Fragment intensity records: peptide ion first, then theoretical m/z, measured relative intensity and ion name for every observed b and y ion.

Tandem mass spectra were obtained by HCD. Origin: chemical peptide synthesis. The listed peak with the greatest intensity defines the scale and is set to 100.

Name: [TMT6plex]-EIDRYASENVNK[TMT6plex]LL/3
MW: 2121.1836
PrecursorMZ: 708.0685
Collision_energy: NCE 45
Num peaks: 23
132.102 3 y1
245.186 3 y2
359.213 100 b1
372.216 32 b4++
453.748 3 b5++
472.297 71 b2
489.266 3 b6++
532.782 8 b7++
587.324 93 b3
597.304 22 b8++
602.444 18 y3
654.325 37 b9++
703.859 4 b10++
716.487 23 y4
743.425 7 b4
760.881 13 b11++
768.441 2 y11++
815.555 5 y5
906.488 3 b5
929.598 4 y6
1193.600 7 b8
1307.643 12 b9
1520.754 7 b11

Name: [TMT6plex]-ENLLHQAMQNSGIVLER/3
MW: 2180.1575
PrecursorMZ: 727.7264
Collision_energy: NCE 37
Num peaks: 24
175.119 38 y1
304.162 5 y2
359.213 9 b1
417.246 7 y3
418.745 34 b5++
473.256 30 b2
482.774 48 b6++
516.314 8 y4
518.293 27 b7++
583.813 3 b8++
586.340 65 b3
629.398 3 y5
647.842 2 b9++
686.420 11 y6
699.424 100 b4
773.452 15 y7
836.483 20 b5
887.495 21 y8
964.541 3 b6
1015.553 21 y9
1035.578 3 b7
1146.594 14 y10
1217.631 17 y11
1345.689 5 y12

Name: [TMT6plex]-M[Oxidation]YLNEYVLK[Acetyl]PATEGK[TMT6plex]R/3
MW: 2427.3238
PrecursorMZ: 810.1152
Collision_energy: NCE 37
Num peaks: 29
175.119 17 y1
295.203 21 y3++
359.724 3 y4++
377.206 12 b1
410.248 3 y5++
445.766 2 y6++
494.293 54 y7++
540.269 11 b2
579.346 20 y8++
589.398 19 y3
635.888 10 y9++
653.353 10 b3
685.422 5 y10++
718.441 4 y4
766.954 8 y11++
767.396 7 b4
819.489 6 y5
831.475 13 y12++
888.496 5 y13++
890.526 8 y6
896.439 20 b5
945.038 2 y14++
987.578 100 y7
1026.570 3 y15++
1059.502 12 b6
1157.684 18 y8
1270.768 16 y9
1369.836 6 y10
1532.900 2 y11

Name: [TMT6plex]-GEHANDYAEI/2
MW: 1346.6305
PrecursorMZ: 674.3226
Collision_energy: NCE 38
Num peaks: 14
132.102 1 y1
369.690 15 b5++
416.234 5 b2
427.204 100 b6++
495.245 9 y4
508.735 13 b7++
544.254 7 b8++
553.293 10 b3
608.775 1 b9++
624.330 5 b4
738.373 2 b5
853.400 7 b6
1016.464 2 b7
1087.501 1 b8

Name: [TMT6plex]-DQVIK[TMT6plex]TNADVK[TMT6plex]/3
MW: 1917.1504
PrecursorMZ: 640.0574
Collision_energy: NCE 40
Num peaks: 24
345.197 61 b1
376.276 49 y1
473.256 60 b2
475.344 100 y2
521.837 22 b5++
572.324 59 b3
590.371 20 y3
617.382 14 y7++
629.382 21 b7++
661.408 20 y4
664.901 8 b8++
673.924 18 y8++
685.408 38 b4
722.414 76 b9++
771.948 8 b10++
775.451 22 y5
787.488 16 y10++
876.499 32 y6
1042.666 4 b5
1143.714 2 b6
1233.757 5 y7
1257.757 2 b7
1346.841 2 y8
1443.821 5 b9

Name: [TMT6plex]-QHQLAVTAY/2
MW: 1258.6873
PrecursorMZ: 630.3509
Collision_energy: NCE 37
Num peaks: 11
182.081 12 y1
253.118 6 y2
358.229 10 b1
368.719 100 b4++
404.237 79 b5++
453.772 4 b6++
495.288 63 b2
623.346 32 b3
736.430 19 b4
807.467 24 b5
906.536 6 b6

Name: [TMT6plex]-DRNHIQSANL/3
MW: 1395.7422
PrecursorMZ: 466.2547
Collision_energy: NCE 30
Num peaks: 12
132.102 15 y1
246.145 9 y2
345.197 2 b1
376.704 9 b4++
404.214 1 y4
433.246 14 b5++
497.275 28 b6++
526.783 7 y9++
540.791 36 b7++
576.310 60 b8++
633.331 100 b9++
865.484 2 b5

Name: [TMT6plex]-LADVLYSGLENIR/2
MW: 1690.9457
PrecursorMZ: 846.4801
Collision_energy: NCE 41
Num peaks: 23
175.119 39 y1
288.203 9 y2
343.254 36 b1
402.246 23 y3
414.291 18 b2
529.318 100 b3
531.289 4 y4
628.387 43 b4
644.373 2 y5
701.394 8 y6
741.471 42 b5
788.426 10 y7
904.534 10 b6
951.489 11 y8
991.566 4 b7
1048.588 11 b8
1064.573 11 y9
1161.672 3 b9
1163.642 30 y10
1278.669 7 y11
1290.714 2 b10
1349.706 12 y12
1404.757 1 b11

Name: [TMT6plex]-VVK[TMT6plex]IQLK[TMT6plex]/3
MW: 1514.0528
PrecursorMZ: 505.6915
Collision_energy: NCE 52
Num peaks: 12
329.239 100 b1
376.276 45 y1
393.286 16 b3++
428.307 41 b2
449.828 4 b4++
489.360 19 y2
513.857 4 b5++
544.384 1 y5++
593.918 1 y6++
617.418 14 y3
730.502 10 y4
785.565 2 b3

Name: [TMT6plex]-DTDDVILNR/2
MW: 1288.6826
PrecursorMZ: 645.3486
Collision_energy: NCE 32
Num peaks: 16
175.119 61 y1
289.162 8 y2
345.197 24 b1
402.246 9 y3
446.245 5 b2
515.330 6 y4
561.272 48 b3
614.398 77 y5
676.299 100 b4
729.425 34 y6
775.367 45 b5
844.452 5 y7
888.451 35 b6
945.500 13 y8
1001.535 13 b7
1115.578 9 b8